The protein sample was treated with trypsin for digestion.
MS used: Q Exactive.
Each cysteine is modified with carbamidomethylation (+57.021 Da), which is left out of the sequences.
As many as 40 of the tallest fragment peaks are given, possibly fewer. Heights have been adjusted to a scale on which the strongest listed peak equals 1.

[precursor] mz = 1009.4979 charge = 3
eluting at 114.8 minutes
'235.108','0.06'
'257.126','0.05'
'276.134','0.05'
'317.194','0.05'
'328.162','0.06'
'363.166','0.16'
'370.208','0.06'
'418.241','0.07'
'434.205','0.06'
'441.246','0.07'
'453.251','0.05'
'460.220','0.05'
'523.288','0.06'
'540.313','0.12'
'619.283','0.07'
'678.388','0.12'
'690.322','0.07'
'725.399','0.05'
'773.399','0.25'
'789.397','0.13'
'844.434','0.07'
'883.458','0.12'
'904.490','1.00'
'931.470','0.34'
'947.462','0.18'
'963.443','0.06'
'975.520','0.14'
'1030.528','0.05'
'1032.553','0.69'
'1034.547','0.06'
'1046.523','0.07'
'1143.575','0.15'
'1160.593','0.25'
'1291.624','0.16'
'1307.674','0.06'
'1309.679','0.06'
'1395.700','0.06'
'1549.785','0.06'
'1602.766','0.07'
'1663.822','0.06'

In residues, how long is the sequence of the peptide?
30 residues in total.

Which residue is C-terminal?
Arginine, i.e. R.

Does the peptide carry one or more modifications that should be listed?
No, none to report.

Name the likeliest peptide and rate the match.
- AYQAGGAACLSVLTDGPSFQGAPEFLTAAR (99%)

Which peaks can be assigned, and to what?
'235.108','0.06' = b2
'257.126','0.05' = int QAG
'276.134','0.05' = int FQ
'317.194','0.05' = y3
'328.162','0.06' = none
'363.166','0.16' = b3
'370.208','0.06' = none
'418.241','0.07' = y4
'434.205','0.06' = b4
'441.246','0.07' = none
'453.251','0.05' = none
'460.220','0.05' = int CLSV
'523.288','0.06' = none
'540.313','0.12' = none
'619.283','0.07' = b7
'678.388','0.12' = y6
'690.322','0.07' = b8
'725.399','0.05' = none
'773.399','0.25' = none
'789.397','0.13' = none
'844.434','0.07' = none
'883.458','0.12' = none
'904.490','1.00' = y8
'931.470','0.34' = none
'947.462','0.18' = none
'963.443','0.06' = b10
'975.520','0.14' = y9
'1030.528','0.05' = none
'1032.553','0.69' = y10
'1034.547','0.06' = none
'1046.523','0.07' = none
'1143.575','0.15' = y11-NH3
'1160.593','0.25' = y11
'1291.624','0.16' = none
'1307.674','0.06' = y12
'1309.679','0.06' = none
'1395.700','0.06' = none
'1549.785','0.06' = none
'1602.766','0.07' = none
'1663.822','0.06' = y16
Probably mixed in: ALNAAVIAGVMQATNPDVNMVSAPVM[Oxidation]AAER (3+), giving b4 370.208, b5 441.246, b6 540.313, y7 789.397, y9 947.462, y15 1602.766